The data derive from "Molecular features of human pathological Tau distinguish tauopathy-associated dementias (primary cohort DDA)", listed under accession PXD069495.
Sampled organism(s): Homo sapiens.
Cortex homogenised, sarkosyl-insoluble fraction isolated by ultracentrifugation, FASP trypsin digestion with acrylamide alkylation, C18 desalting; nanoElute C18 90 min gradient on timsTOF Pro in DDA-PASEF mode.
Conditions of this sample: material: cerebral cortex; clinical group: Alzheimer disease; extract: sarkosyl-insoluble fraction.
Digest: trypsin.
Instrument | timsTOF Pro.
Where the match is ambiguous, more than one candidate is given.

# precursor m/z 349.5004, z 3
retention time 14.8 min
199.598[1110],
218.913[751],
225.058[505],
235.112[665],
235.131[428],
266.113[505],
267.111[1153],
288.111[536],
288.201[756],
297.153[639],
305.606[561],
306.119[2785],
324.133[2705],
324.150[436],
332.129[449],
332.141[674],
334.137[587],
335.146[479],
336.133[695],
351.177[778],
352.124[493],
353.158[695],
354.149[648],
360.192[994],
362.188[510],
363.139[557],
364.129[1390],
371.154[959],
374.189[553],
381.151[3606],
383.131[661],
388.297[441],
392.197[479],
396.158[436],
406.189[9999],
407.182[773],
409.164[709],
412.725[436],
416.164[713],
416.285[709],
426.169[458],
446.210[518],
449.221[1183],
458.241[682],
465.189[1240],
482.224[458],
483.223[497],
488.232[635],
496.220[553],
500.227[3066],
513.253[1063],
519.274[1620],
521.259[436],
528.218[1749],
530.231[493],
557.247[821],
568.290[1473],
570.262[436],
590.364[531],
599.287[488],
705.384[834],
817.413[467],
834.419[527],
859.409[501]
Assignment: GEHGFIGC[+71.0371]R, 0.99
PTMs: propionamide on C8; Elemental formula: C44H67N15O13S; Monoisotopic mass: 1045.4763 Da; Error: +2.9 ppm; Share of listed intensity explained: 44%; Cleavages seen: 4 of 8; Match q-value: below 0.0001; Organism: Homo sapiens; Neutral mass: 1045.479 Da
Fragment matches:
406.189 → y3
519.274 → y4
362.188 → y6 2+
324.133 → b3
381.151 → b4
528.218 → b5
332.141 → y2-NH3
306.119 → b3-H2O
363.139 → b4-H2O
353.158 → a4
500.227 → a5